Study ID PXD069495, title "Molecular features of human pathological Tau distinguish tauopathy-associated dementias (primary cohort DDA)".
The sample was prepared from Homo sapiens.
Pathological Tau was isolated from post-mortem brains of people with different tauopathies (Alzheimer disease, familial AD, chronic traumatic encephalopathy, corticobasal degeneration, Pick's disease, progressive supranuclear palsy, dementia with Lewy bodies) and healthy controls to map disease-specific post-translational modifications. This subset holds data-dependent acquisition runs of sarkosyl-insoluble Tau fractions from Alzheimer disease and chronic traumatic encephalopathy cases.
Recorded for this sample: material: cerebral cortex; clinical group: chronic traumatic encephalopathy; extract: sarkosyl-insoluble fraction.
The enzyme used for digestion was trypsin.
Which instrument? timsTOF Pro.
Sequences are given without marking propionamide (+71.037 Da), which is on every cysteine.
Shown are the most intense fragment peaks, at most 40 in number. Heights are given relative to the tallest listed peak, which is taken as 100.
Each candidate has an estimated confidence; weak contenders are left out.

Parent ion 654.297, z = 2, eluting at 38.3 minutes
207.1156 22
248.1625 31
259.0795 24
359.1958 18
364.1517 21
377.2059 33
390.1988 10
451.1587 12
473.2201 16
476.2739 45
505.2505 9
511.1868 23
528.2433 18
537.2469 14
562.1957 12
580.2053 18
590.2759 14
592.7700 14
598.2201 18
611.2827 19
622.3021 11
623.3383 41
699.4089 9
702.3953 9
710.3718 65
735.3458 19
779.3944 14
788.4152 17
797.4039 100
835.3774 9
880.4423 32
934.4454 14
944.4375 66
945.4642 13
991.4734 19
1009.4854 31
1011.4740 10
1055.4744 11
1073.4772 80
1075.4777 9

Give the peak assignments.
248.1625 is y2 +TK | 377.2059 is y3 +E | 476.2739 is y4 +V | 623.3383 is y5 +F | 710.3718 is y6 +S | 797.4039 is y7 +S | 944.4375 is y8 +M(+15.99) | 1073.4772 is y9 +E | 537.2469 is y9^2+ | 364.1517 is b3 +SFE | 511.1868 is b4 +M(+15.99) | 598.2201 is b5 +S | 359.1958 is y3-H2O | 779.3944 is y7-H2O | 390.1988 is y7-H2O^2+ | 880.4423 is y8-CH4SO | 1009.4854 is y9-CH4SO | 1055.4744 is y9-H2O | 505.2505 is y9-CH4SO^2+ | 528.2433 is y9-H2O^2+ | 580.2053 is b5-H2O | 207.1156 is a2 | 622.3021 is parent-CH4SO^2+

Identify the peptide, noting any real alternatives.
SFEM(+15.99)SSFVETK
Confidence: 99%

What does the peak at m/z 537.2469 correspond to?
The ion y9^2+ gives the peak at m/z 537.2469; it corresponds to the last 9 residues (EMSSFVETK), charge 2+.

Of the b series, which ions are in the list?
b3, b4 and b5.